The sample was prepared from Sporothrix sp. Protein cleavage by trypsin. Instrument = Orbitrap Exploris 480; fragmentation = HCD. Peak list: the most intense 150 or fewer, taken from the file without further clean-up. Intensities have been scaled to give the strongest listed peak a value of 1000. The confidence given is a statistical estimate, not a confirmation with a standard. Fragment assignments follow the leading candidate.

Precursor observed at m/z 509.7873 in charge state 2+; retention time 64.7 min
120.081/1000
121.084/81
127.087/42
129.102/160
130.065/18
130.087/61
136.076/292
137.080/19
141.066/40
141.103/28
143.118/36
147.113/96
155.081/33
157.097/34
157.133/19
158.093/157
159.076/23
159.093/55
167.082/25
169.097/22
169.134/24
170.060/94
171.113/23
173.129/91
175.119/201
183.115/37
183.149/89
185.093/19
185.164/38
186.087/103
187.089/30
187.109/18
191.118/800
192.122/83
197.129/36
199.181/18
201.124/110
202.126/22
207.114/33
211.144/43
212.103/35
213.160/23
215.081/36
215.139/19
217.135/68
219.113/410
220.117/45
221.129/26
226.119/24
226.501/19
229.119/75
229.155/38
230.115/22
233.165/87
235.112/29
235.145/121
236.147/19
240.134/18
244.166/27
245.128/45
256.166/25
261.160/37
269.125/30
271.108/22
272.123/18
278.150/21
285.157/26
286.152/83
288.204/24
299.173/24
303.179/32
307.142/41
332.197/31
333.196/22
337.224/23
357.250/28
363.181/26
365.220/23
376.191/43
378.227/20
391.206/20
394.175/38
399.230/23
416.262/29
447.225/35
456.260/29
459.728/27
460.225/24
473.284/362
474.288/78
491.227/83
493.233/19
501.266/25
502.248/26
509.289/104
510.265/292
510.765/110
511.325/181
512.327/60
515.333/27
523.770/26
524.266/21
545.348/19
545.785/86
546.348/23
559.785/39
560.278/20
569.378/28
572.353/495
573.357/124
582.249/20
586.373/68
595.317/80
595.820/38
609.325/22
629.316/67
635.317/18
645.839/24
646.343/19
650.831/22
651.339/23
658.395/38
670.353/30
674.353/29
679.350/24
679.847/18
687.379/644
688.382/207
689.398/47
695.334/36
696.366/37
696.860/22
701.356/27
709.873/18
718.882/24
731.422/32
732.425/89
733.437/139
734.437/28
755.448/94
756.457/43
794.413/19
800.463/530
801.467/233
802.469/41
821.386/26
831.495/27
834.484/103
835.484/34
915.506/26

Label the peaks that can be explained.
175.12: y1 +R
303.18: y2 +Q
416.26: y3 +L
473.28: y4 +G
572.35: y5 +V
687.38: y6 +D
800.46: y7 +L
219.11: b2 +AF
332.20: b3 +L
447.23: b4 +D
158.09: y1-NH3
286.15: y2-NH3
456.26: y4-NH3
670.35: y6-NH3
191.12: a2
129.10: VG-CO internal
143.12: GL-CO internal
157.10: VG internal
171.11: GL internal
201.12: LD-CO internal
229.12: LD internal
233.17: FL-CO internal
261.16: FL internal
272.12: DVG internal
299.17: GLQ internal
120.08: Imm-F
121.08: Imm-F isotope
192.12: a2 isotope
202.13: LD-CO internal isotope
220.12: b2 isotope
474.29: y4 isotope
573.36: y5 isotope
688.38: y6 isotope
801.47: y7 isotope
802.47: y7 2nd isotope

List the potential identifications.
AFLDVGLQR 0.99

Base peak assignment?
Identity of m/z 120.081: Imm-F - the immonium ion of phenylalanine.

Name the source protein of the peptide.
60S ribosomal protein L5 (RPL5, A0ABP0CUE3, Sporothrix eucalyptigena), residues 148 to 156 (shared; other genes: 1).

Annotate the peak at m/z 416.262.
At m/z 416.262 the ion is y3, which denotes the last 3 residues (LQR), charge 1+.

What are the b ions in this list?
b2, b3 and b4.